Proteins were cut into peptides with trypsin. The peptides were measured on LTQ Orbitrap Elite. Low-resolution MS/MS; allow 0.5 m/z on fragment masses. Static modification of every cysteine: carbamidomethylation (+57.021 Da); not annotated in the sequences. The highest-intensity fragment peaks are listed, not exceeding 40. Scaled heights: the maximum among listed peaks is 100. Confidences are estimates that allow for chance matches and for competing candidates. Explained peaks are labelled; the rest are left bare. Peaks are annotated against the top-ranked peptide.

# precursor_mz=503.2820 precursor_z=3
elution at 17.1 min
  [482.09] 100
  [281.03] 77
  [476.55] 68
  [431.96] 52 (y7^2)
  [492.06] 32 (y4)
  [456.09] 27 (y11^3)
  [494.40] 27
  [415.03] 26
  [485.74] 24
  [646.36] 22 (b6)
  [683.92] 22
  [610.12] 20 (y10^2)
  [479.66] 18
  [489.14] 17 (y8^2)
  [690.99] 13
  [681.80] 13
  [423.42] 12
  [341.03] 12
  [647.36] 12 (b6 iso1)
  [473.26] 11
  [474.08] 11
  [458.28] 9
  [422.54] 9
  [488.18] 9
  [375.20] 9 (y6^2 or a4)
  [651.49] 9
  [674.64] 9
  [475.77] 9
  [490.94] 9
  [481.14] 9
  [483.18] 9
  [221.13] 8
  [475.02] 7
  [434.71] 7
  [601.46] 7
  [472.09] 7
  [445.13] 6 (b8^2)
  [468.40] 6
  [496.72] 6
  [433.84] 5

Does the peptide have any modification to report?
Yes, the following: oxidation on M3.

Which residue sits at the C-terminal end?
Lysine, i.e. K.

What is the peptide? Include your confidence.
AAM[+15.9949]LKDNKKPFTK
ID confidence: almost certain
Competing matches: none

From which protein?
Short-chain specific acyl-CoA dehydrogenase, mitochondrial (Acads, Q07417), residues 331 to 343.